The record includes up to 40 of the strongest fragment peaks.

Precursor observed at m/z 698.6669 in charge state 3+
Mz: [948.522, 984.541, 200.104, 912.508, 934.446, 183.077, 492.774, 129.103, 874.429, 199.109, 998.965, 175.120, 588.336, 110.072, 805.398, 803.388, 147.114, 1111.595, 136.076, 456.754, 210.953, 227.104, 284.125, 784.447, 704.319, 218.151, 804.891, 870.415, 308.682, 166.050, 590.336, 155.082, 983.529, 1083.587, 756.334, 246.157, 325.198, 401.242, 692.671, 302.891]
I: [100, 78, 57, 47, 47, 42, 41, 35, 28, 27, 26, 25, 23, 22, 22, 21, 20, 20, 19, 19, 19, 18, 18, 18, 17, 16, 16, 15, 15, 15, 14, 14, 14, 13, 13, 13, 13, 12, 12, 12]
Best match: PEGAMSVVSVETSDDGTTRR - probable
Modifications: none; Molecular formula: C83H140N26O35S; Precursor error: +4.5 ppm; Matched intensity: 24%; Backbone bonds with an ion: 7 of 19; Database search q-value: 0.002; Protein: Catenin delta-1 (CTNND1, O60716); Position in protein: 117-136; Precursor neutral mass: 2092.979 Da; Stretches of unproven order: S6-D15, G16-R19
Identified fragments: 175.12: y(1); 590.34: y(5); 804.89: y(15)++; 870.42: y(16)++; 934.45: y(18)++; 998.97: y(19)++; 227.10: b(2); 284.13: b(3); 199.11: a(2); 692.67: p-H2O+++; 805.40: y(15)++ 13C

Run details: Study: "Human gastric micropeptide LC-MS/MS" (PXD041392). The material is from Homo sapiens. The digesting enzyme was trypsin. The instrument in this experiment was Orbitrap Fusion Lumos; ions were fragmented by HCD.